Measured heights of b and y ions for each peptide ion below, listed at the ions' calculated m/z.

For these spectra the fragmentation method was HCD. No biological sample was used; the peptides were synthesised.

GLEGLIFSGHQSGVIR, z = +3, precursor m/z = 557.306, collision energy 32
171.113 = 42 = b2
175.119 = 27 = y1
288.203 = 5 = y2
300.155 = 24 = b3
357.177 = 9 = b4
398.725 = 22 = y7²⁺
427.236 = 20 = y8²⁺
444.293 = 6 = y4
470.261 = 8 = b5
470.752 = 41 = y9²⁺
531.325 = 23 = y5
544.286 = 100 = y10²⁺
600.828 = 63 = y11²⁺
657.370 = 13 = y12²⁺
659.383 = 32 = y6
685.881 = 45 = y13²⁺
730.413 = 3 = b7
750.402 = 32 = y14²⁺
796.442 = 11 = y7
853.464 = 34 = y8
940.496 = 42 = y9
1087.564 = 41 = y10
1200.648 = 4 = y11

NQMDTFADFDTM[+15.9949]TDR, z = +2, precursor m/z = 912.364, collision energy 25
175.119 = 5 = y1
243.109 = 92 = b2
374.149 = 27 = b3
391.194 = 6 = y3
489.176 = 22 = b4
538.229 = 6 = y4
590.224 = 23 = b5
639.277 = 21 = y5
737.292 = 7 = b6
754.304 = 22 = y6
791.313 = 6 = y13²⁺
808.329 = 7 = b7
901.372 = 38 = y7
923.356 = 6 = b8
1016.399 = 63 = y8
1087.436 = 100 = y9
1234.505 = 54 = y10
1335.552 = 40 = y11
1450.579 = 60 = y12
1581.620 = 62 = y13

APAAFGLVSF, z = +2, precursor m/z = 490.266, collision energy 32
166.086 = 100 = y1
169.097 = 7 = b2
240.134 = 19 = b3
253.118 = 93 = y2
311.171 = 8 = b4
458.240 = 9 = b5
515.261 = 13 = b6
628.345 = 45 = b7
727.414 = 17 = b8
814.446 = 8 = b9

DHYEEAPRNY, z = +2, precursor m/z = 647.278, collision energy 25
253.093 = 100 = b2
416.156 = 32 = b3
452.225 = 1 = y3
499.720 = 3 = b8²⁺
545.199 = 14 = b4
549.278 = 28 = y4
556.741 = 7 = b9²⁺
589.765 = 29 = y9²⁺
620.315 = 22 = y5
674.242 = 13 = b5
745.279 = 15 = b6
749.358 = 21 = y6
878.400 = 41 = y7
1041.464 = 63 = y8

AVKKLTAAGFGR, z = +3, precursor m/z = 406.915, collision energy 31
171.113 = 16 = b2
175.119 = 8 = y1
190.108 = 5 = y3²⁺
232.140 = 15 = y2
254.137 = 4 = y5²⁺
299.208 = 2 = b3
321.221 = 4 = b6²⁺
356.739 = 3 = b7²⁺
379.209 = 24 = y3
427.303 = 4 = b4
436.230 = 100 = y4
460.769 = 11 = y9²⁺
507.267 = 72 = y5
524.817 = 31 = y10²⁺
540.387 = 4 = b5
574.351 = 2 = y11²⁺
578.305 = 31 = y6
641.434 = 6 = b6
679.352 = 22 = y7
712.472 = 5 = b7
792.436 = 22 = y8
920.531 = 9 = y9

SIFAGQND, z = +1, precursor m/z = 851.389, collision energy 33
134.045 = 6 = y1
201.123 = 78 = b2
248.088 = 63 = y2
348.192 = 100 = b3
376.146 = 14 = y3
419.229 = 22 = b4
433.168 = 14 = y4
476.250 = 8 = b5
504.205 = 9 = y5
651.273 = 12 = y6

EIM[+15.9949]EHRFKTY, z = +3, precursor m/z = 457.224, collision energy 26
182.081 = 23 = y1
243.134 = 6 = b2
283.129 = 12 = y2
357.700 = 12 = y5²⁺
390.169 = 1 = b3
411.224 = 2 = y3
426.230 = 51 = y6²⁺
490.751 = 51 = y7²⁺
544.271 = 5 = b8²⁺
558.292 = 3 = y4
564.269 = 100 = y8²⁺
594.795 = 49 = b9²⁺
620.811 = 10 = y9²⁺
714.393 = 1 = y5
851.452 = 1 = y6

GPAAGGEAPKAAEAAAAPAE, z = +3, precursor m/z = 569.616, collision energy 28
148.060 = 38 = y1
155.081 = 6 = b2
219.098 = 13 = y2
226.119 = 13 = b3
297.156 = 13 = b4
316.150 = 100 = y3
354.177 = 3 = b5
387.187 = 8 = y4
411.199 = 2 = b6
489.754 = 2 = b12²⁺
500.259 = 1 = y11²⁺
540.241 = 5 = b7
548.785 = 1 = y12²⁺
554.275 = 5 = b13²⁺
589.794 = 19 = b14²⁺
611.278 = 16 = b8
625.312 = 38 = b15²⁺
660.831 = 34 = b16²⁺
696.349 = 13 = b17²⁺
744.876 = 2 = b18²⁺
907.463 = 3 = b11
978.500 = 4 = b12
1096.563 = 2 = y12
1107.543 = 1 = b13
1178.580 = 1 = b14
1249.617 = 1 = b15
1320.654 = 2 = b16
1391.691 = 2 = b17

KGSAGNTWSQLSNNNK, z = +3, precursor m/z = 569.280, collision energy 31
147.113 = 7 = y1
261.156 = 8 = y2
273.156 = 1 = b3
288.640 = 1 = y5²⁺
308.656 = 2 = b7²⁺
344.193 = 2 = b4
345.182 = 2 = y6²⁺
375.199 = 13 = y3
401.214 = 6 = b5
401.696 = 12 = b8²⁺
445.212 = 4 = b9²⁺
489.242 = 17 = y4
515.257 = 16 = b6
565.783 = 2 = b11²⁺
576.274 = 100 = y5
616.305 = 88 = b7
689.358 = 66 = y6
802.384 = 27 = b8
817.416 = 23 = y7
889.416 = 13 = b9
904.448 = 59 = y8
1017.475 = 25 = b10

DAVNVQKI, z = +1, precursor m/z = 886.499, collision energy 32
187.071 = 39 = b2
260.197 = 36 = y2
286.140 = 62 = b3
388.255 = 27 = y3
400.183 = 100 = b4
487.324 = 12 = y4
499.251 = 77 = b5
601.367 = 20 = y5
771.472 = 12 = y7

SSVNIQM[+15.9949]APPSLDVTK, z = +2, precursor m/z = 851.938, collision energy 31
147.113 = 5 = y1
175.071 = 4 = b2
248.160 = 8 = y2
274.140 = 4 = b3
347.229 = 5 = y3
388.183 = 21 = b4
428.742 = 4 = y8²⁺
462.256 = 8 = y4
501.267 = 11 = b5
575.340 = 4 = y5
601.808 = 4 = y11²⁺
629.325 = 1 = b6
658.350 = 1 = y12²⁺
662.372 = 3 = y6
759.425 = 11 = y7
776.361 = 3 = b7
847.398 = 3 = b8
856.477 = 100 = y8
927.515 = 29 = y9
1074.550 = 18 = y10
1202.609 = 13 = y11
1315.693 = 4 = y12
1429.736 = 2 = y13

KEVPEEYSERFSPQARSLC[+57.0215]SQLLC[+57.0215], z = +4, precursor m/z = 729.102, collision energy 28
179.048 = 100 = y1
258.145 = 4 = b2
292.133 = 31 = y2
357.213 = 20 = b3
405.217 = 3 = y3
583.309 = 2 = b5
608.307 = 1 = y15³⁺
624.299 = 2 = b10²⁺
674.329 = 1 = b17³⁺
697.833 = 1 = b11²⁺
712.024 = 3 = b18³⁺
712.351 = 8 = b6
741.349 = 3 = b12²⁺
765.367 = 10 = b19³⁺
794.378 = 7 = b20³⁺
837.064 = 58 = b21³⁺
874.759 = 57 = b22³⁺
875.415 = 69 = b7
912.453 = 21 = b23³⁺
1191.063 = 12 = b20²⁺
1247.590 = 4 = b10
1255.092 = 6 = b21²⁺
1311.635 = 9 = b22²⁺

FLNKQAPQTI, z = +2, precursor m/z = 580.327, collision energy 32
132.102 = 22 = y1
233.150 = 35 = y2
261.160 = 47 = b2
351.700 = 3 = b6²⁺
361.208 = 5 = y3
375.203 = 15 = b3
400.227 = 9 = b7²⁺
450.251 = 3 = y8²⁺
458.261 = 63 = y4
464.256 = 5 = b8²⁺
503.298 = 11 = b4
514.780 = 11 = b9²⁺
529.298 = 12 = y5
631.356 = 29 = b5
657.357 = 8 = y6
702.393 = 100 = b6
785.452 = 14 = y7
799.446 = 11 = b7
899.495 = 53 = y8
927.505 = 31 = b8
1012.579 = 7 = y9
1028.552 = 5 = b9